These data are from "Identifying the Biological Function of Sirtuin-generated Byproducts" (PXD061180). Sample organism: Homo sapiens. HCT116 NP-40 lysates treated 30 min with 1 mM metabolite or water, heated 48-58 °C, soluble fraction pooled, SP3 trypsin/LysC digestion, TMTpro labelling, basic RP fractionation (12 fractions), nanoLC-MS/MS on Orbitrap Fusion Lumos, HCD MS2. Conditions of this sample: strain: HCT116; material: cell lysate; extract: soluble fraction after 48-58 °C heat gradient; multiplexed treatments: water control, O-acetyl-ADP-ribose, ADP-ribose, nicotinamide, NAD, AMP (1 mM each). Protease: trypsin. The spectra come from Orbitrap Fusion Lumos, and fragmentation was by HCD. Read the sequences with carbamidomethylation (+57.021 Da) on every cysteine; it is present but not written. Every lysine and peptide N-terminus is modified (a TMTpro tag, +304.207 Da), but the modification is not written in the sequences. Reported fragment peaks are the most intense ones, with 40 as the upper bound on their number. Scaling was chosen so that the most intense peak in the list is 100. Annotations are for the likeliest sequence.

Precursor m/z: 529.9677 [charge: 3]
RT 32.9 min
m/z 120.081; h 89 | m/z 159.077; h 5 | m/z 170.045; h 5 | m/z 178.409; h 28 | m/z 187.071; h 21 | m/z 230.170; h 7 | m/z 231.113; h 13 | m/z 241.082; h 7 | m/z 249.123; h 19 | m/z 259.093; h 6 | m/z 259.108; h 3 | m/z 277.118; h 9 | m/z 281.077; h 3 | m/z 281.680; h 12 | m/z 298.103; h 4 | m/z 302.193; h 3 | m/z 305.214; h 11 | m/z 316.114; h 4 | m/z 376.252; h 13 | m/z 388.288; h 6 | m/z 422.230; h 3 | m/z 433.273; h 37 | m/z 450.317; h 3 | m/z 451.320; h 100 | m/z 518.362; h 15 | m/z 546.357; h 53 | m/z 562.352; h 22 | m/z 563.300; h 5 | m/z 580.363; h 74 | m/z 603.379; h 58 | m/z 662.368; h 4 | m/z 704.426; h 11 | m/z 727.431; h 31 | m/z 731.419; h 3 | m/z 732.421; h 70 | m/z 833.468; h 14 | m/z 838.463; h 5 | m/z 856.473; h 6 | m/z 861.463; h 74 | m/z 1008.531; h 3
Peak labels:
451.320: y1
580.363: y2
727.431: y3
856.473: y4
376.252: b1
433.273: b2
546.357: b3
603.379: b4
732.421: b5
861.463: b6
1008.531: b7
562.352: y2-H2O
281.680: y2-H2O^2
838.463: y4-H2O
518.362: a3
704.426: a5
833.468: a6
159.077: internal-GE-CO
187.071: internal-GE
241.082: internal-EE-H2O
249.123: internal-EF-CO
259.093: internal-EE
259.108: internal-EF-H2O
277.118: internal-EF
298.103: internal-GEE-H2O
316.114: internal-GEE
120.081: F immonium
305.214: cleaved tag
Best candidate: AGLGEEFEK
Probability: 99%
Runners-up: none
Mods: only the fixed ones | Elemental formula: C59[13C]14H116N12[15N]4O22 | Precursor error: +0.7 ppm | Matched intensity: 90% | Bonds covered: 8 of 8 | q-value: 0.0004 | Source protein: Receptor-type tyrosine-protein phosphatase F (PTPRF, P10586) | Location: 898-906 | Protein's organism: Homo sapiens | Order not shown by the fragments: none